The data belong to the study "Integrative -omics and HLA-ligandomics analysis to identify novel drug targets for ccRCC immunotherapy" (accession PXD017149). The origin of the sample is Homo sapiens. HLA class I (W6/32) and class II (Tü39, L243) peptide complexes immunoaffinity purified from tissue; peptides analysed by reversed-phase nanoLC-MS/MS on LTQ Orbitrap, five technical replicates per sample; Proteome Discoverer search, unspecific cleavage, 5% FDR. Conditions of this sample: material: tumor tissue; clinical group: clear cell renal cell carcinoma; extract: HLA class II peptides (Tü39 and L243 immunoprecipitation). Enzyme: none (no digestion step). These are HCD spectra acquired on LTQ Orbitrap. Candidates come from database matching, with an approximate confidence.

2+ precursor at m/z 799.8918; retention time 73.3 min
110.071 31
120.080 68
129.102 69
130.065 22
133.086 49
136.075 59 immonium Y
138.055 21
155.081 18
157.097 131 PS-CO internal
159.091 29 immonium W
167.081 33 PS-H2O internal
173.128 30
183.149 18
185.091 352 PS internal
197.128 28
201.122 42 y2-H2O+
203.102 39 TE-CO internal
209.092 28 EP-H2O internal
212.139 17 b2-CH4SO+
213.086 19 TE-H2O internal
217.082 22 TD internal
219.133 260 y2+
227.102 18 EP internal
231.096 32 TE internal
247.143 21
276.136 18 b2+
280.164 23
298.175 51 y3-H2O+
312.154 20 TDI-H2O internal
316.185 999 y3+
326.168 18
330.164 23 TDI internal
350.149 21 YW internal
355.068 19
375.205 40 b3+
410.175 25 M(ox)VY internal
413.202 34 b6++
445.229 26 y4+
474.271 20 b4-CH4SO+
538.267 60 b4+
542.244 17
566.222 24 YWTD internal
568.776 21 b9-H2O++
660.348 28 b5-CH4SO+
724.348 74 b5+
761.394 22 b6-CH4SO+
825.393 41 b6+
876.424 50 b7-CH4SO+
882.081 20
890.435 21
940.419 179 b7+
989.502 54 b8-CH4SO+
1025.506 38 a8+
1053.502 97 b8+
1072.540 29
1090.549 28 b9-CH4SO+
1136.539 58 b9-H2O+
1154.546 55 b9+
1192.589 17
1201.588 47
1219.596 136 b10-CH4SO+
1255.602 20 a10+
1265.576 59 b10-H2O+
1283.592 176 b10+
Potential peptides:
1) KM(ox)VYWTDITEPSI, probability 0.99
PTMs: oxidation on M2; Formula: C73H111N15O23S; Calculated mass: 1597.7698 Da; Mass error: -0.5 ppm; Cleavages seen: 10 of 12; Protein match: Nidogen-1 (NID1, P14543); Taxon: Homo sapiens; Precursor neutral mass: 1597.769 Da; Residues the ladder does not order: K1-M2, S12-I13